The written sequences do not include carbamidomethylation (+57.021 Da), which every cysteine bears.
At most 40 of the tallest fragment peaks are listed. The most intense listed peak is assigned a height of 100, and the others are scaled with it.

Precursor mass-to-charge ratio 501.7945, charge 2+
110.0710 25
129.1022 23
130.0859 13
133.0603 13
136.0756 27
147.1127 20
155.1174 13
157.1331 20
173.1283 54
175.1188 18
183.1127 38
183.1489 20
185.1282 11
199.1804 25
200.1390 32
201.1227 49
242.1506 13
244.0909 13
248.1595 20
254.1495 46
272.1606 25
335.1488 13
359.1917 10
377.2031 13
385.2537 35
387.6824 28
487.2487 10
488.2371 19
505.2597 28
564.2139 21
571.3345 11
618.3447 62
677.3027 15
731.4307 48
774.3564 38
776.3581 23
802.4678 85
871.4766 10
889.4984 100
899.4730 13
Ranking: {"LSALLQETK": 0.99}
PTMs: none | Theoretical neutral mass: 1001.5757 Da | Matched intensity: 64% | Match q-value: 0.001 | Measured neutral mass: 1001.574 Da | Order not fixed by the main ion series: none
Identified fragments: [(889.4984, "y8"), (802.4678, "y7"), (618.3447, "y5"), (173.1283, "a2"), (201.1227, "b2"), (731.4307, "y6"), (254.1495, "b3-H2O"), (183.1127, "b2-H2O"), (505.2597, "y4"), (272.1606, "b3"), (129.1022, "y1-H2O"), (248.1595, "y2"), (147.1127, "y1"), (157.1331, "AL-CO internal"), (488.2371, "y4-NH3"), (130.0859, "y1-NH3"), (377.2031, "y3"), (242.1506, "LQ internal"), (185.1282, "AL internal"), (487.2487, "y4-H2O"), (359.1917, "y3-H2O")]

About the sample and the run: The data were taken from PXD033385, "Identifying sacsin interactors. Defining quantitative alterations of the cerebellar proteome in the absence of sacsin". Organisms in this study: Homo sapiens and Mus musculus. The proteins had been digested by trypsin. The experiment used HCD for fragmentation.